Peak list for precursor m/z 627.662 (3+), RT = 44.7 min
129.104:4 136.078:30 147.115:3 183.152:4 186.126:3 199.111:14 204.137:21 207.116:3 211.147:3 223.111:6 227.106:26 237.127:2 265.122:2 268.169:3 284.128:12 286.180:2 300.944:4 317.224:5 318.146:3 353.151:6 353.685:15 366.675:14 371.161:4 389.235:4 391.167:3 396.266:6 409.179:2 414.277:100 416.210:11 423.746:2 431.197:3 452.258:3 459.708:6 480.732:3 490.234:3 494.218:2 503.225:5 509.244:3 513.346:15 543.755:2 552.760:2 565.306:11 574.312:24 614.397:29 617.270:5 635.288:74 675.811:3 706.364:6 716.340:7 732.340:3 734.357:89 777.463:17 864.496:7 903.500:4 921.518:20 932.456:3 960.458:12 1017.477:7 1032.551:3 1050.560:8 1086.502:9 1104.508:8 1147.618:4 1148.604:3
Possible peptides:
1. SFREDVPEGSYTVPLGK (very high)
PTMs: none; Molecular formula: C84H129N21O28; Theoretical neutral mass: 1879.9316 Da; Bonds covered: 12 of 16; Protein match: Alpha-ketoacid dehydrogenase subunit beta (pdhB, A0A1D2LSI4); Taxon: Brochothrix thermosphacta; Precursor neutral mass: 1879.964 Da
Ions assigned: {"y1-H2O+": 129.104, "immonium Y": 136.078, "y1+": 147.115, "internal-PL-CO": 183.152, "y2-H2O+": 186.126, "internal-PE-CO": 199.111, "y2+": 204.137, "a2+": 207.116, "internal-PL": 211.147, "internal-PE": 227.106, "internal-YT-CO": 237.127, "internal-YT": 265.122, "internal-PLG": 268.169, "internal-PEG": 284.128, "y3+": 317.224, "b5++": 318.146, "internal-PEGS": 371.161, "y7++": 389.235, "y4-H2O+": 396.266, "internal-GSYT": 409.179, "y4+": 414.277, "b7++": 416.210, "y8-H2O++": 423.746, "y9-H2O++": 452.258, "b8++": 480.732, "b9++": 509.244, "y5+": 513.346, "b10-H2O++": 543.755, "b10++": 552.760, "y11-H2O++": 565.306, "y11++": 574.312, "y6+": 614.397, "b5+": 635.288, "b12-H2O++": 675.811, "a6+": 706.364, "b6-H2O+": 716.340, "b6+": 734.357, "y7+": 777.463, "y8+": 864.496, "y9-H2O+": 903.500, "y9+": 921.518, "a8+": 932.456, "b8+": 960.458, "b9+": 1017.477, "y10-H2O+": 1032.551, "y10+": 1050.560, "b10-H2O+": 1086.502, "b10+": 1104.508, "y11+": 1147.618}

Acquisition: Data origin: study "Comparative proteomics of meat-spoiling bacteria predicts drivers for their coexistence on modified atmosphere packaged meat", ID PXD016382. Experimental condition: material: bacterial cells; medium: meat simulation medium; time: exponential growth phase. The digestion used trypsin. MS/MS on Q Exactive HF-X, fragmentation by HCD.